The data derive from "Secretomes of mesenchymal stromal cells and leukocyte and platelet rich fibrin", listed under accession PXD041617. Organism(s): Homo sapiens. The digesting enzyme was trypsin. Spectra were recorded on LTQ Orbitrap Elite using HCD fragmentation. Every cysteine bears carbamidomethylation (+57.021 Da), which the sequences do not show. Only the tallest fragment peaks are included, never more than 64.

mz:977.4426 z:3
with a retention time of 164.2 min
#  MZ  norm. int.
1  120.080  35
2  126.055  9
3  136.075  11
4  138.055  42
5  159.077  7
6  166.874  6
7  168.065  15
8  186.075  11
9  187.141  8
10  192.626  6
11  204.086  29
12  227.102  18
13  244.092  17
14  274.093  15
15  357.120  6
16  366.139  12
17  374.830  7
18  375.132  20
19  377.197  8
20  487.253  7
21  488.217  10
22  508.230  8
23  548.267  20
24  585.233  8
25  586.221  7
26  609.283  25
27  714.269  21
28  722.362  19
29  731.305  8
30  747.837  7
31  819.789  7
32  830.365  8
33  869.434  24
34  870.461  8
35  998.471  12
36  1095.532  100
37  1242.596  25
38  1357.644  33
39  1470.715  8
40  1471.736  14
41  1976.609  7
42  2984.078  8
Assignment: QDMINEVDADGNGTIDFPEFLTMMAR
Confidence: 0.99
Could also be: none found
Chemical formula: C124H192N32O44S3 | Error: +4.3 ppm | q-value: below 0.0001 | Specificity: one end was not made by the enzyme | Order not shown by the fragments: Q1-D2, N5-E6, D8-T14, M24-R26
Assigned peaks:
120.080: imm F
159.077: int GT
227.102: int PE
244.092: b2
357.120: b3-H2O
375.132: b3
377.197: y3
487.253: int PEFL
488.217: b4
508.230: y4
548.267: y9^2+
585.233: b5-NH3
609.283: y5
714.269: b6-NH3
722.362: y6
731.305: b6
830.365: b7
869.434: y7
998.471: y8
1095.532: y9
1242.596: y10
1357.644: y11
1470.715: y12